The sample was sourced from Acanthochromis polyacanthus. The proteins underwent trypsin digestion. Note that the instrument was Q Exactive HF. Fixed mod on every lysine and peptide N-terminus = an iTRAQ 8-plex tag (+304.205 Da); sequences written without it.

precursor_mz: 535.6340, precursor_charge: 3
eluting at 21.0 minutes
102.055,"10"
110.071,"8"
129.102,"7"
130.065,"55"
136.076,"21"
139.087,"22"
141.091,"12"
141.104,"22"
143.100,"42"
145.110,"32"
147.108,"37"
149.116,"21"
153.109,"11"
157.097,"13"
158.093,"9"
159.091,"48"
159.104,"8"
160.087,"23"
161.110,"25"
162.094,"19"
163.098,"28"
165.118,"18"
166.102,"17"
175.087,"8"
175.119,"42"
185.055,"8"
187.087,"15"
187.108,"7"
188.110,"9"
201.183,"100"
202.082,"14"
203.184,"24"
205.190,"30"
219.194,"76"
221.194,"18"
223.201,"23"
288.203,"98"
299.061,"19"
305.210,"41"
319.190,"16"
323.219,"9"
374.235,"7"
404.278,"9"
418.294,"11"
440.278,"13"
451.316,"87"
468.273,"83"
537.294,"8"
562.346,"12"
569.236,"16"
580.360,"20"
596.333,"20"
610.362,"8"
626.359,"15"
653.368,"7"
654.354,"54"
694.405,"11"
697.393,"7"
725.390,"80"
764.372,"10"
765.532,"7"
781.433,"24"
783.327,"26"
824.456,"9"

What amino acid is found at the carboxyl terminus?
Lysine, symbol K.

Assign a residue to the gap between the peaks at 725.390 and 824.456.
The spacing of 99.066 matches valine (V), whose residue mass is 99.068.

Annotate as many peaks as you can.
y1 451.316
y2 580.360
y3 694.405
y4 781.433
b1 468.273
b2 654.354
b3 725.390
b4 824.456
y2-H2O 562.346
a1 440.278
a2 626.359
a3 697.393
immonium E 102.055
immonium Y 136.076
immonium W 159.091
tag ion 305.210

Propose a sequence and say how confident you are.
YWAVSNEK [99%]

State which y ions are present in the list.
y1, y2, y3 and y4.

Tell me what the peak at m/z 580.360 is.
The peak at m/z 580.360 belongs to y2, i.e. the last 2 residues (EK), charge 1+.

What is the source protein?
exodeoxyribonuclease III (A0A3Q1GLP6), residues 106 to 113 (not unique: other genes encoding it, 1).

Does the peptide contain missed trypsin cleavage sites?
No site was missed.